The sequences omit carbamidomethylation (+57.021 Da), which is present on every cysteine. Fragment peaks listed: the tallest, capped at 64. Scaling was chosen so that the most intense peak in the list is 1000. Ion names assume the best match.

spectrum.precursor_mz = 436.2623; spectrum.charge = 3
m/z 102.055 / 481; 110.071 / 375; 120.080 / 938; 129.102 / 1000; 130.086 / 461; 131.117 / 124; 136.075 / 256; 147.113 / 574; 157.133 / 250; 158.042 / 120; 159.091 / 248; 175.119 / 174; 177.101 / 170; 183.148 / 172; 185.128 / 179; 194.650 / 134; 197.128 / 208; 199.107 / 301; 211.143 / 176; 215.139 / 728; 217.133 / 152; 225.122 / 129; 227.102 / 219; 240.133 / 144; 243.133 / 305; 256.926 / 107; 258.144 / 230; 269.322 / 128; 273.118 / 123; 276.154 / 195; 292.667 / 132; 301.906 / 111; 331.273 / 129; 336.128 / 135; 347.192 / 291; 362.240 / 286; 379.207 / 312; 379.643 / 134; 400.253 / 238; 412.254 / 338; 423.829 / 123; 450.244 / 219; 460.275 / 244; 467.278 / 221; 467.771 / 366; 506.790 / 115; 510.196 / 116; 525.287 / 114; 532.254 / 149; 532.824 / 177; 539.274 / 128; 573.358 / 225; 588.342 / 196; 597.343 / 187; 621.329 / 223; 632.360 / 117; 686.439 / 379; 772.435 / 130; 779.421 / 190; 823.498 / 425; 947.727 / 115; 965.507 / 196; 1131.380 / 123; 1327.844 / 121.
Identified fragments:
* 147.11 = y1
* 276.15 = y2
* 347.19 = y3
* 460.28 = y4
* 573.36 = y5
* 686.44 = y6
* 823.50 = y7
* 412.25 = y7 2+
* 532.82 = y9 2+
* 597.34 = y10 2+
* 243.13 = b2
* 621.33 = b5
* 129.10 = y1-H2O
* 130.09 = y1-NH3
* 258.14 = y2-H2O
* 467.28 = y8-H2O 2+
* 467.77 = y8-NH3 2+
* 588.34 = y10-H2O 2+
* 225.12 = b2-H2O
* 215.14 = a2
* 157.13 = internal LA-CO
* 185.13 = internal LA
* 379.21 = internal LQH
* 102.06 = immonium E
* 110.07 = immonium H
Assignment: LELQHLLLAEK - 99%
Mods: none; Monoisotopic mass: 1305.7656 Da; Precursor error: -0.4 ppm; Explained intensity: 55%; Backbone bonds with an ion: 9 of 10; Neutral mass: 1305.765 Da; Peptide ends: one end was not made by the enzyme; Stretches of unproven order: L3-Q4

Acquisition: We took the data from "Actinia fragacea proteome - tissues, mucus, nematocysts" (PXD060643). Sample species: Actinia fragacea. The protein sample was treated with trypsin for digestion. Instrument: Q Exactive HF.